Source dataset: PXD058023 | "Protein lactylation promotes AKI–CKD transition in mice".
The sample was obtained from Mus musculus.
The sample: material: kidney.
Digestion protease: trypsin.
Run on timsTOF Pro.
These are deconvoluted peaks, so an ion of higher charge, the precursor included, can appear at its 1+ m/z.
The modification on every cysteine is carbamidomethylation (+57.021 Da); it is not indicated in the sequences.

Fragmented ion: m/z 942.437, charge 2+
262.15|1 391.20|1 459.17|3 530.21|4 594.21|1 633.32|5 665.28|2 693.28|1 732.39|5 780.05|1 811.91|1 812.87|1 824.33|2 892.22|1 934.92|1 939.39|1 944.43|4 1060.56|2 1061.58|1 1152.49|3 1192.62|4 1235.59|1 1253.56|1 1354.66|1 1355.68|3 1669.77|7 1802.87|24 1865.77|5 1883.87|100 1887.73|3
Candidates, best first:
  DVDEAYMNK[hydroxyisobutyryl]VELESR (0.90)
Mods: hydroxyisobutyrylation on K9
Formula: C79H126N20O31S
Share of listed intensity explained: 72%
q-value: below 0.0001
From protein: Keratin, type II cytoskeletal 8 (Krt8, P11679)
Location: 205-219
Labelled peaks:
262.15|1(y2) 391.20|1(y3) 459.17|3(b4) 530.21|4(b5) 594.21|1(?) 633.32|5(y5) 665.28|2(a6) 693.28|1(b6) 732.39|5(y6) 780.05|1(?) 811.91|1(?) 812.87|1(?) 824.33|2(b7) 892.22|1(?) 934.92|1(?) 939.39|1(?) 944.43|4(?) 1060.56|2(y8) 1061.58|1(?) 1152.49|3(b9) 1192.62|4(?) 1235.59|1(?) 1253.56|1(?) 1354.66|1(y10) 1355.68|3(?) 1669.77|7(y13) 1802.87|24(?) 1865.77|5(?) 1883.87|100(prec) 1887.73|3(?)